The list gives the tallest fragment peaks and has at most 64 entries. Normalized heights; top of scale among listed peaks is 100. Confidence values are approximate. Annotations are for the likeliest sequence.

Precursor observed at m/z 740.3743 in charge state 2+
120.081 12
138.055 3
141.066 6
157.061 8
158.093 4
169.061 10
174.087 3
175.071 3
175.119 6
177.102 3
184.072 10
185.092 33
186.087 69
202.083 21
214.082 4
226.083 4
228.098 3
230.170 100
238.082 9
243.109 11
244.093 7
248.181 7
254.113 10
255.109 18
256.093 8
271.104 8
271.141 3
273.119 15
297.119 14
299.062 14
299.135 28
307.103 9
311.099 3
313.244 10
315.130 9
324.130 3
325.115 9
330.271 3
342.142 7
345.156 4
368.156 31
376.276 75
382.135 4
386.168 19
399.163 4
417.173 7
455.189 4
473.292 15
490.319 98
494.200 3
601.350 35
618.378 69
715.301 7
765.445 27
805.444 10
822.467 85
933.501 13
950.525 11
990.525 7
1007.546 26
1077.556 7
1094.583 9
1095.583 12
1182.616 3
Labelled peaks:
- y1, 376.276
- y2, 490.319
- y3, 618.378
- y4, 765.445
- y5, 822.467
- y6, 950.525
- y7, 1007.546
- y8, 1094.583
- b2, 185.092
- b3, 299.135
- b4, 386.168
- b8, 715.301
- y2-17, 473.292
- y3-17, 601.350
- y5-17, 805.444
- y6-17, 933.501
- y7-17, 990.525
- y8-17, 1077.556
- b4-18, 368.156
- b5-18, 455.189
- a3, 271.141
- int. SS-18, 157.061
- int. AN-28, 158.093
- int. NS-28, 174.087
- int. SS, 175.071
- int. NS-18, 184.072
- int. AN, 186.087
- int. NS, 202.083
- int. QN, 243.109
- int. ANS-18, 255.109
- int. ANS, 273.119
- F immonium, 120.081
- cleaved tag, 230.170
Likeliest peptide: (+42.01)-AANSSGQGFQNK(+229.16)
How sure: high, 99%
Calculated mass: 1478.7317 Da
Share of listed intensity explained: 81%
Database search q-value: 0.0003
From protein: SOSS complex subunit C (INIP, Q9NRY2)
Observed mass: 1478.734 Da

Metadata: Biological source: Homo sapiens. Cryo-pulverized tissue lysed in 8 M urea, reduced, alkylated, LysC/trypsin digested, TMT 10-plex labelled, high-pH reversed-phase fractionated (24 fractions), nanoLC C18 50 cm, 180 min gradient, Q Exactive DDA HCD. Sample details: material: lung tissue; clinical group: never-smoker lung adenocarcinoma without EGFR or ALK alteration; extract: tryptic peptides, high-pH reversed-phase fraction, global proteome; fraction: 21. The enzyme used for digestion was trypsin. Acquisition details: instrument Q Exactive, fragmentation HCD.